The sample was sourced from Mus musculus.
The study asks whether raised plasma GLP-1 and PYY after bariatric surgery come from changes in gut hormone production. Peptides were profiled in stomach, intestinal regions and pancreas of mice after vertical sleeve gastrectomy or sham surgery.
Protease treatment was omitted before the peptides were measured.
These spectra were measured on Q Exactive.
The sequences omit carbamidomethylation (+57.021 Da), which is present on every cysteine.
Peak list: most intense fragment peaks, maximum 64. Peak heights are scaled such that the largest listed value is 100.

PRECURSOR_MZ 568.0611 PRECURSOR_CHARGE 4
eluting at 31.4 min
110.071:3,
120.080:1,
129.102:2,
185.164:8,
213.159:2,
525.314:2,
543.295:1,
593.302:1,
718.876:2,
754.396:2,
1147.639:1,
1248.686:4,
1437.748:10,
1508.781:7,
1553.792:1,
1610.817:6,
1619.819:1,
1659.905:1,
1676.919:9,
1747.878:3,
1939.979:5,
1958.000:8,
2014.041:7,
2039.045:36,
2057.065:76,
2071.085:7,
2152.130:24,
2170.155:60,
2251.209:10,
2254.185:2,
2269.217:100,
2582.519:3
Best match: VLGAHDLRRQERTRQTFSV - about even
Identified fragments:
| m/z | ion |
|---|---|
| 110.071 | immonium H |
| 120.080 | immonium F |
| 185.164 | a2 |
| 213.159 | b2 |
| 543.295 | y18++++ |
| 593.302 | b6 |
| 1659.905 | y13-NH3 |
| 1676.919 | y13 |
| 2039.045 | y17-H2O |
| 2057.065 | y17 |
| 2152.130 | b18 |
| 2170.155 | y18 |
| 2269.217 | prec |
Further peaks fit a co-eluting peptide: RAPSIHGGSGGRGVSVSSTRFVT (4+, m/z 568.80): b5 525.314, y16 1553.792, y17 1610.817, y18 1747.878